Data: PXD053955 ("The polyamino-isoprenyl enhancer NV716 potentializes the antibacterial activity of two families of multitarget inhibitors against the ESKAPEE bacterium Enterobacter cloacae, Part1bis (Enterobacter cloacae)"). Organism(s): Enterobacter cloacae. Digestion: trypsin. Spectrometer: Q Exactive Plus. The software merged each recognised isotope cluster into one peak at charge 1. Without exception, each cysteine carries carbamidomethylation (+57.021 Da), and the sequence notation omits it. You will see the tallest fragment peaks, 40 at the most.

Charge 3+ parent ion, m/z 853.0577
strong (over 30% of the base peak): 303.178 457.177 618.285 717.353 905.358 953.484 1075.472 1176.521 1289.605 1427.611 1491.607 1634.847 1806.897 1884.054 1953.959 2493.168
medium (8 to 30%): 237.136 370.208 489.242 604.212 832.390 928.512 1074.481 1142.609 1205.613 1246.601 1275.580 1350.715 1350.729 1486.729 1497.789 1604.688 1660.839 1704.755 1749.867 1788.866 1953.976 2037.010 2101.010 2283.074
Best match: (pyro)-QVMDM(ox)FGDHFGLNIVHVEGEQR
Confidence: fairly high
Alternatives: none
Chemical formula: C111H165N31O35S2; Calculated monoisotopic mass: 2556.1526 Da; Share of listed intensity explained: 57%; Backbone bonds with an ion: 13 of 21; Protein: GMP synthase [glutamine-hydrolyzing] (guaA, A0A411IPQ4); Location: 272-293; Observed mass: 2556.151 Da; Order taken from the database: Q1-D4, G11-N13, V15-H16, G19-E20, Q21-R22
Peaks accounted for: 237.136 -> int VH; 303.178 -> y2; 457.177 -> b4; 489.242 -> y4; 604.212 -> b5; 618.285 -> y5; 717.353 -> y6; 953.484 -> y8; 1350.715 -> y12; 1427.611 -> b13-CH4SO; 1491.607 -> b13; 1497.789 -> y13; 1604.688 -> b14; 1634.847 -> y14; 1749.867 -> y15; 1788.866 -> y16-H2O; 1806.897 -> y16; 1953.959 -> y17; 2037.010 -> y18-CH4SO; 2101.010 -> y18; 2283.074 -> y20-CH4SO